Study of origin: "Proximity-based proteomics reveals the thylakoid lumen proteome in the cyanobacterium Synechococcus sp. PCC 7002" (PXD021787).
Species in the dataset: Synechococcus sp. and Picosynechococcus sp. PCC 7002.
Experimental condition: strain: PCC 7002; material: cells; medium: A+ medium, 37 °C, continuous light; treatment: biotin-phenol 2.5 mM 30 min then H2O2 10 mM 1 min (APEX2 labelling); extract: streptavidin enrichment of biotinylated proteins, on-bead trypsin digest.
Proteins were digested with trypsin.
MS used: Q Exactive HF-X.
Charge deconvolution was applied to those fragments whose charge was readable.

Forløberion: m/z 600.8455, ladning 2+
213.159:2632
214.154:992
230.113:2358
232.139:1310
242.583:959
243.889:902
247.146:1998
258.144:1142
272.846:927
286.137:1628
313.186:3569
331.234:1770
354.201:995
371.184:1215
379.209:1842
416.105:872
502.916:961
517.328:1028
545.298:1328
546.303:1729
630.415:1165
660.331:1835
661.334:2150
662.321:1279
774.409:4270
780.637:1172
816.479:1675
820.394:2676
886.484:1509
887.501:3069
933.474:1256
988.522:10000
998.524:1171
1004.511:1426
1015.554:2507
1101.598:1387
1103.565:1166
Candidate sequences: {"VLGDGELSVALK": "high, 99%"}
Mods: none; Molecular formula: C53H93N13O18; Theoretical neutral mass: 1199.6762 Da; Backbone bonds with an ion: 6 of 11; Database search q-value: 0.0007; Observed mass: 1199.676 Da
Fragment ions:
213.16	b2
258.14	int. SVA
286.14	int. LGD
331.23	y3
517.33	y5
630.42	y6
816.48	y8
988.52	y10
1101.60	y11